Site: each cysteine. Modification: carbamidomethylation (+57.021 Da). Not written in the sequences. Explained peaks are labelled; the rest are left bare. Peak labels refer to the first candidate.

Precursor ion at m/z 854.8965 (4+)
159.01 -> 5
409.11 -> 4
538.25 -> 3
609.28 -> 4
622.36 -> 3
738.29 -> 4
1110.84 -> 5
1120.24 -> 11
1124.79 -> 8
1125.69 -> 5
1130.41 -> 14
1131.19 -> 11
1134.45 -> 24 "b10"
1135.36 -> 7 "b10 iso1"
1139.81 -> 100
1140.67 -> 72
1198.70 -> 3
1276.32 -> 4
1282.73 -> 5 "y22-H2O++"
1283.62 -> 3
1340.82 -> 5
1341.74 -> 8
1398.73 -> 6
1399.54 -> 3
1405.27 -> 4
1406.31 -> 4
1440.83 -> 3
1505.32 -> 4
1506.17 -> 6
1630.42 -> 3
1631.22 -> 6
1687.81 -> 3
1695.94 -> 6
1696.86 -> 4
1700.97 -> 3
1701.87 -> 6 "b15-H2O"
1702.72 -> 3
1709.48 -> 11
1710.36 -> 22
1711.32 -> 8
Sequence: AEIYKDDLGEEIEITDIPDDMKEEAESYR
Chance of being right: 60%
Competing matches: none of these (40%)

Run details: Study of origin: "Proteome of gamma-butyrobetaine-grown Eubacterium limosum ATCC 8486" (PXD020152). Sample from Eubacterium limosum. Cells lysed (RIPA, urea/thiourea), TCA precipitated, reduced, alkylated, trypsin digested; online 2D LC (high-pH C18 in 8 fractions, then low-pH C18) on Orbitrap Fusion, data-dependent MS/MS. Sample conditions: strain: ATCC 8486; genome: CP019962.1; material: cells; treatment: gamma-butyrobetaine as growth substrate; dose: 50 mM; medium: defined anaerobic low salt medium. Digestion of the proteins employed trypsin. Acquisition instrument: Orbitrap Fusion. The fragment scans are low resolution (about ±0.5 m/z).